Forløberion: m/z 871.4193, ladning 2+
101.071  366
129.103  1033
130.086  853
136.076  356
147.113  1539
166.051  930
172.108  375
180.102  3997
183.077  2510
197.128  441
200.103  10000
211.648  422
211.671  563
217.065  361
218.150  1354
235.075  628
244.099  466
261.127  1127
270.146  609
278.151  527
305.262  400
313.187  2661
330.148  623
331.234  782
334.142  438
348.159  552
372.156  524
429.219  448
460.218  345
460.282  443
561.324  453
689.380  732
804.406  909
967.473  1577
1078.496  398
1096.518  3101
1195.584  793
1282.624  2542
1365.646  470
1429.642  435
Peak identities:
| m/z | ion |
|---|---|
| 101.071 | Q immonium |
| 129.103 | y1-18 |
| 130.086 | y1-17 |
| 136.076 | Y immonium |
| 147.113 | y1 |
| 172.108 | a2 |
| 183.077 | b2-17 |
| 200.103 | b2 |
| 217.065 | int M(ox)S-18 |
| 218.150 | y2 |
| 235.075 | int M(ox)S |
| 261.127 | int LM(ox) |
| 313.187 | b3 |
| 330.148 | int LM(ox)S-18 |
| 331.234 | y3 |
| 334.142 | int M(ox)SV |
| 348.159 | int LM(ox)S |
| 460.218 | b4 |
| 460.282 | y4 |
| 561.324 | y5 |
| 689.380 | y6 |
| 804.406 | y7 |
| 967.473 | y8 |
| 1078.496 | y9-18 |
| 1096.518 | y9 |
| 1195.584 | y10 |
| 1282.624 | y11 |
| 1365.646 | y12-64 |
| 1429.642 | y12 |
Peptide: AQLM(ox)SVEYDQTELAK 99%
Bond coverage: 13 of 14
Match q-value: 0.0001
Organism: Cupriavidus necator
Measured neutral mass: 1740.824 Da

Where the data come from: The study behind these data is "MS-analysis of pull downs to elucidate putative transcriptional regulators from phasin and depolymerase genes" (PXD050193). Sampled organism(s): Cupriavidus necator H16. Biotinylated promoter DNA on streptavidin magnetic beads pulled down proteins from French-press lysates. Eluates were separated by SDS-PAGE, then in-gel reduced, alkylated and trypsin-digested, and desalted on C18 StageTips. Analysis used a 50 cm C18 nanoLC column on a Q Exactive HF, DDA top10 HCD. The sample: strain: Re2058/pCB113 (derived from H16); material: promoter pull-down eluate from crude protein extract; medium: mineral salts medium with canola oil and urea; treatment: promoter DNA pull-down. The proteins had been digested by trypsin. The mass spectrometer was Q Exactive HF. Fragments with a clear isotope pattern were recalculated as singly charged ions.